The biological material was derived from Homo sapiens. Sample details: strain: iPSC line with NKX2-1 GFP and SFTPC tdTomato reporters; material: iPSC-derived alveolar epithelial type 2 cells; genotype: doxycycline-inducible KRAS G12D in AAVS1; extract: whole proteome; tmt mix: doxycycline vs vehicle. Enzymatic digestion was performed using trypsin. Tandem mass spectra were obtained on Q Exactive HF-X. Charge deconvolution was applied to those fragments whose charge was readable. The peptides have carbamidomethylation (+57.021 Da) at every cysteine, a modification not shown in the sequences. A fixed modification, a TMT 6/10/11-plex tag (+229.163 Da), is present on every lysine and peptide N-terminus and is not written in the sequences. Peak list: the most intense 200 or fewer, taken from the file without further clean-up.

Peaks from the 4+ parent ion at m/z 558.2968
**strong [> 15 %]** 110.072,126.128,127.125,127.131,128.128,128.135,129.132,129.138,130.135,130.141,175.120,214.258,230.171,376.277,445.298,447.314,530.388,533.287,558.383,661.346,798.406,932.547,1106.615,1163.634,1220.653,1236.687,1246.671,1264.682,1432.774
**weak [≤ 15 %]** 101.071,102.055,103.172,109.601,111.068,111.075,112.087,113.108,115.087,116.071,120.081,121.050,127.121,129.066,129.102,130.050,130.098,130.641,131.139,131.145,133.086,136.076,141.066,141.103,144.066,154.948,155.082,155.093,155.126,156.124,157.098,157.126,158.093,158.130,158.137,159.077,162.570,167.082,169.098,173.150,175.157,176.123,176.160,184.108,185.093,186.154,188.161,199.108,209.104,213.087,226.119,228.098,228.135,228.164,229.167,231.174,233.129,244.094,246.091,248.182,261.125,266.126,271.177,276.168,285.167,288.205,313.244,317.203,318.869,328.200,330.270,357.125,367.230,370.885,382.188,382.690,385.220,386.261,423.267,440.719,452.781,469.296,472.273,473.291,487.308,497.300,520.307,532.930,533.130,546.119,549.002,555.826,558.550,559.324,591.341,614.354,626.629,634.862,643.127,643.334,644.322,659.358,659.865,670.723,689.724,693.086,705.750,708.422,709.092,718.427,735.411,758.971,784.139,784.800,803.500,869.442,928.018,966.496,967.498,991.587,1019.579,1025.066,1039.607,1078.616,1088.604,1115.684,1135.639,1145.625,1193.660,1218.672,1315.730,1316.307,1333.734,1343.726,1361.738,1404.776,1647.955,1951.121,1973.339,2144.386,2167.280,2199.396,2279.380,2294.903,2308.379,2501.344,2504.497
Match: SKEESSGTPAHQMNLR [0.99]
Modified residues: only the fixed ones; Precursor error: +0.1 ppm; Explained intensity: 73%; Protein: Fermitin family homolog 2 (FERMT2, Q96AC1); Observed mass: 2229.158 Da
Ion assignments: 101.071 = immonium Q, 102.055 = immonium E, 110.072 = immonium H, 111.075 = immonium H isotope, 112.087 = immonium R-NH3, 126.128 = reporter, 127.121 = reporter, 127.125 = reporter, 127.131 = reporter, 128.128 = reporter, 128.135 = reporter, 129.132 = reporter, 129.138 = reporter, 130.135 = reporter, 130.141 = reporter, 131.139 = reporter, 131.145 = reporter, 141.066 = GT-H2O internal, 141.103 = PA-CO internal, 158.093 = y1-NH3, 159.077 = GT internal, 169.098 = PA internal, 175.120 = y1, 176.123 = y1 isotope, 199.108 = TP internal, 209.104 = AH internal, 228.135 = NL internal, 230.171 = cleaved tag, 231.174 = cleaved tag isotope, 246.091 = MN internal, 266.126 = HQ internal, 271.177 = y2-NH3, 288.205 = y2, 317.203 = b1, 385.220 = y3-NH3, 469.296 = KE-H2O internal, 487.308 = KE internal, 533.287 = y4, 644.322 = y5-NH3, 661.346 = y5, 798.406 = y6, 803.500 = b3, 869.442 = y7, 932.547 = b4, 966.496 = y8, 991.587 = a5, 1019.579 = b5, 1078.616 = a6, 1088.604 = b6-H2O, 1106.615 = b6, 1135.639 = a7, 1145.625 = b7-H2O, 1163.634 = b7, 1236.687 = a8, 1246.671 = b8-H2O, 1264.682 = b8, 1333.734 = a9, 1343.726 = b9-H2O, 1361.738 = b9, 1404.776 = a10, 1432.774 = b10